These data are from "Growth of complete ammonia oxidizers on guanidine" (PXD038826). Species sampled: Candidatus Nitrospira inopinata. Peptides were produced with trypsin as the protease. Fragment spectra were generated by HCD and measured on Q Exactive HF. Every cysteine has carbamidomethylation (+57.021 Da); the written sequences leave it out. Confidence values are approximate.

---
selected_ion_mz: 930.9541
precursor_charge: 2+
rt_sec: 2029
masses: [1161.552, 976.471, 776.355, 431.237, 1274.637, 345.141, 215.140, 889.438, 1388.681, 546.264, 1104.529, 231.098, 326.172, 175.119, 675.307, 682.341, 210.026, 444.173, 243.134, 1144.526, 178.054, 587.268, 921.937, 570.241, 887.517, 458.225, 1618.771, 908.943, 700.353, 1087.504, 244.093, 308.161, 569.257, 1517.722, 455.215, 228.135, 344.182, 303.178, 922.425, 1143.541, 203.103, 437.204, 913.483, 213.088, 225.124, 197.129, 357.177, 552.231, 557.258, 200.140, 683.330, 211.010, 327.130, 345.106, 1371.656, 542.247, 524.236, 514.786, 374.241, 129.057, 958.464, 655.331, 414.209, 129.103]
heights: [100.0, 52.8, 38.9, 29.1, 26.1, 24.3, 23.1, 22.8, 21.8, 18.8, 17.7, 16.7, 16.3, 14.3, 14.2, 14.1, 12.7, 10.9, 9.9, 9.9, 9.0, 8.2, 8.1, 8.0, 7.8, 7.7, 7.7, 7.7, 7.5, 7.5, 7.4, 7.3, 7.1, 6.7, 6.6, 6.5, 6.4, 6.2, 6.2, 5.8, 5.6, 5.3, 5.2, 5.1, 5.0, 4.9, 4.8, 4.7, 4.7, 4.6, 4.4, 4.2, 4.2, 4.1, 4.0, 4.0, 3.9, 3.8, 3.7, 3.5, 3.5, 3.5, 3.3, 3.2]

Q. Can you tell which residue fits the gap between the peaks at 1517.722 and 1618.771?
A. The residue matching the gap of 101.049 is threonine (T), residue mass 101.048.

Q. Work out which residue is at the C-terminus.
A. Arginine (R).

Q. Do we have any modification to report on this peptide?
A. No, there is none to report.

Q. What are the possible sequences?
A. EITENLGQSLTEDQQR
Posterior probability: 0.99

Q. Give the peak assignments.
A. 175.119 -> y1; 303.178 -> y2; 431.237 -> y3; 546.264 -> y4; 675.307 -> y5; 776.355 -> y6; 889.438 -> y7; 976.471 -> y8; 1104.529 -> y9; 1161.552 -> y10; 1274.637 -> y11; 1388.681 -> y12; 1517.722 -> y13; 1618.771 -> y14; 243.134 -> b2; 344.182 -> b3; 587.268 -> b5; 700.353 -> b6; 414.209 -> y3-NH3; 958.464 -> y8-H2O; 1087.504 -> y9-NH3; 1143.541 -> y10-H2O; 1144.526 -> y10-NH3; 1371.656 -> y12-NH3; 225.124 -> b2-H2O; 326.172 -> b3-H2O; 455.215 -> b4-H2O; 569.257 -> b5-H2O; 570.241 -> b5-NH3; 682.341 -> b6-H2O; 683.330 -> b6-NH3; 215.140 -> a2; 200.140 -> NL-CO internal; 203.103 -> TE-CO internal; 213.088 -> TE-H2O internal; 228.135 -> NL internal; 231.098 -> TE internal; 244.093 -> EN internal; 327.130 -> TEN-H2O internal; 345.141 -> TEN internal; 357.177 -> ENL internal; 458.225 -> ITEN internal

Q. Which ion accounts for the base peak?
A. At m/z 1161.552 the ion is y10, which denotes the last 10 residues (GQSLTEDQQR), charge 1+.

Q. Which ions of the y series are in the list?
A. y1, y2, y3, y4, y5, y6, y7, y8, y9, y10, y11, y12, y13 and y14.

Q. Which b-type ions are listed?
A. b2, b3, b5 and b6.

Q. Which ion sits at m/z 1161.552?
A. At m/z 1161.552 the ion is y10, which denotes the last 10 residues (GQSLTEDQQR), charge 1+.